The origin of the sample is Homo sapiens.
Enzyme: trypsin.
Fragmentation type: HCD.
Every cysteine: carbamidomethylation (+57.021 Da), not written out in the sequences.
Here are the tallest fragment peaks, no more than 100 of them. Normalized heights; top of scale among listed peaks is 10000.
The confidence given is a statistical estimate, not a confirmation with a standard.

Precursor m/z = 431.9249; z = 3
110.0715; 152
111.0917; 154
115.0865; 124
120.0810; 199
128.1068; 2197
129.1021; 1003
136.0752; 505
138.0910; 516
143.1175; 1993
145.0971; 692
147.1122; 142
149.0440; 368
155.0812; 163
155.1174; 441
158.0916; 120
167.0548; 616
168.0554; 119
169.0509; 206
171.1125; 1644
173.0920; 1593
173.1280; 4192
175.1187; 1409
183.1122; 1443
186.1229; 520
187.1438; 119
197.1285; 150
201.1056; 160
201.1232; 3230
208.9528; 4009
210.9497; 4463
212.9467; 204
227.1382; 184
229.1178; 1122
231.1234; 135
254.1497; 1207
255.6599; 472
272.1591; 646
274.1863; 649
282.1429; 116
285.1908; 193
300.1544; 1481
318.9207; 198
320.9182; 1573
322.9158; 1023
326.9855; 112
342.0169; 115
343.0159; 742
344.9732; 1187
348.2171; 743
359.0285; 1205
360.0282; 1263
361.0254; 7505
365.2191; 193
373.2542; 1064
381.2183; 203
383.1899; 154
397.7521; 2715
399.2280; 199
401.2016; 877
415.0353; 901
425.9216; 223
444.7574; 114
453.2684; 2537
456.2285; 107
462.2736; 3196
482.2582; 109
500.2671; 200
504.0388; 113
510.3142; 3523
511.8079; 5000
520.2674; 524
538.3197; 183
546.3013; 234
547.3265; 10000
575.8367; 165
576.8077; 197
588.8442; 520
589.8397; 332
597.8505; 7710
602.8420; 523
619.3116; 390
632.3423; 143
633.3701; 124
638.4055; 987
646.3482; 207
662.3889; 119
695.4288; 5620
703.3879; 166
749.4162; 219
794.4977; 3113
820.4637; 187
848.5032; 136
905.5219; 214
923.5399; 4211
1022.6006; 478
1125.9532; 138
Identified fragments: y1 = 175.1187, y2 = 274.1863, y3 = 373.2542, y4 = 510.3142, y4 2+ = 255.6599, y5 = 638.4055, y6 = 695.4288, y6 2+ = 348.2171, y7 = 794.4977, y7 2+ = 397.7521, y8 = 923.5399, y8 2+ = 462.2736, y9 = 1022.6006, y9 2+ = 511.8079, y10 2+ = 547.3265, y10 3+ = 365.2191, y11 2+ = 597.8505, b2 = 201.1232, b3 = 272.1591, b5 = 500.2671, y1-NH3 = 158.0916, y8-H2O = 905.5219, y8-H2O 2+ = 453.2684, y10-H2O 2+ = 538.3197, y11-H2O 2+ = 588.8442, b2-H2O = 183.1122, b3-H2O = 254.1497, b5-H2O = 482.2582, a2 = 173.1280, precursor-H2O 3+ = 425.9216, int AV-CO = 143.1175, int TA-CO = 145.0971, int TA-H2O = 155.0812, int AV = 171.1125, int TA = 173.0920, int GK = 186.1229, int VE = 229.1178, int AVE-H2O = 282.1429, int VGK = 285.1908, int AVE = 300.1544, int TAVE = 401.2016, imm. H = 110.0715
Proposed sequence: VTAVEVGKHVVR
Est. probability: 0.99
Modifications: none; Formula: C57H100N18O16; Calculated monoisotopic mass: 1292.7565 Da; Error: -2.8 ppm; Share of listed intensity explained: 68%; Taxon: Homo sapiens; Stretches of unproven order: none